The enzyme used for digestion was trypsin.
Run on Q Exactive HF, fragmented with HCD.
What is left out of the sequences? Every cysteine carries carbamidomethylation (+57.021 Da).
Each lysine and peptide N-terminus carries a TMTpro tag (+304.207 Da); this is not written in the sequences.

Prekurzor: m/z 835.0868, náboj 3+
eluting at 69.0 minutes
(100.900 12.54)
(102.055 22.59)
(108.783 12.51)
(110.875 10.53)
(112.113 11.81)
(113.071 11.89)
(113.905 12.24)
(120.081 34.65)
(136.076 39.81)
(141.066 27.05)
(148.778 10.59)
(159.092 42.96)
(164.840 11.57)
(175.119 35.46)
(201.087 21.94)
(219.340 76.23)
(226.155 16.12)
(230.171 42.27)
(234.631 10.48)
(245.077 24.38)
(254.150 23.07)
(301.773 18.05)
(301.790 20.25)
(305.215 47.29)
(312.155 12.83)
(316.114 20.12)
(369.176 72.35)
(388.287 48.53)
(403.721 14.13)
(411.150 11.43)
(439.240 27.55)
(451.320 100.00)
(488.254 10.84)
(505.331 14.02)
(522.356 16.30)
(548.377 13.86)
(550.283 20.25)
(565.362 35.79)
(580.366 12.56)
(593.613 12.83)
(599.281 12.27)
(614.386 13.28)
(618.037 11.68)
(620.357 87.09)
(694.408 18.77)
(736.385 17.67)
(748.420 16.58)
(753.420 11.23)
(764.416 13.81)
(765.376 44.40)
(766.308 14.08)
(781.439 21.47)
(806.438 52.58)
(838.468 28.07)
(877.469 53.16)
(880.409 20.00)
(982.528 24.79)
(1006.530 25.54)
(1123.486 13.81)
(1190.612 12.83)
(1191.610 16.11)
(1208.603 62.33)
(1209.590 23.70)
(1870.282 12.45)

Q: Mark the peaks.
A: {"y1": 451.320, "y2": 565.362, "y3": 694.408, "y4": 781.439, "y5": 838.468, "y7": 982.528, "b2": 505.331, "b3": 620.357, "b4": 806.438, "b5": 877.469, "b6": 1006.530, "y4-NH3": 764.416, "immonium E": 102.055, "immonium W": 159.092, "whole tag": 305.215}

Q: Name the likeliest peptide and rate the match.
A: SIDWAESDVVDGSGSENK - firm

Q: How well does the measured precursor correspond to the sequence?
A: Calculated m/z: 835.0863; error: +0.6 ppm.